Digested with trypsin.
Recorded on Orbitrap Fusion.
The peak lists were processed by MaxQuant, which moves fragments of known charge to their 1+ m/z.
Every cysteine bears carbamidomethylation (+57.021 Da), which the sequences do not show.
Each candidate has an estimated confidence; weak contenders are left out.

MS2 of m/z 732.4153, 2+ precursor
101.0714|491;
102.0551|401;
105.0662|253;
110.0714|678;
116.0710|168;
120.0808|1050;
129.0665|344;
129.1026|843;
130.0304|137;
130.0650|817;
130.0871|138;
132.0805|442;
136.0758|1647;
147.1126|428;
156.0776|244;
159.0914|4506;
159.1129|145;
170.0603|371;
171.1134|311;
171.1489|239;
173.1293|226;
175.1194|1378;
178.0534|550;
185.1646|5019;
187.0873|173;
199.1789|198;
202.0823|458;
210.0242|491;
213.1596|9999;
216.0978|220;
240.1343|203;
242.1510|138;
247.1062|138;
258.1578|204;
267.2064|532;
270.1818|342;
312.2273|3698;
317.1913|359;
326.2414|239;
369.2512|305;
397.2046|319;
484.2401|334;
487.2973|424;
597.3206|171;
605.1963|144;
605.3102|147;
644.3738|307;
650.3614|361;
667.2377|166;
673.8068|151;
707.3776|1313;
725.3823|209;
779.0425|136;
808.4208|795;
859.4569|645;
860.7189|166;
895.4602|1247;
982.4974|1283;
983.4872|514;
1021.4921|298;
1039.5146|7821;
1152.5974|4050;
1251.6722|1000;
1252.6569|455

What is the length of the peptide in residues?
Number of residues: 15.

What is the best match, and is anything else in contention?
VLVIGSSTGYGLAAR
Confidence: 99%
Lower-ranked matches: -

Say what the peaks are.
y1+ (175.1194), y3+ (317.1913), y5+ (487.2973), y6+ (650.3614), y7+ (707.3776), y8+ (808.4208), y9+ (895.4602), y10+ (982.4974), y11+ (1039.5146), y12+ (1152.5974), y13+ (1251.6722), b2+ (213.1596), b3+ (312.2273), y11-H2O+ (1021.4921), a2+ (185.1646), IG internal (171.1134), GLA internal (242.1510), VIG internal (270.1818), LVI internal (326.2414), immonium Y (136.0758)

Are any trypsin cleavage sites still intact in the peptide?
None were missed.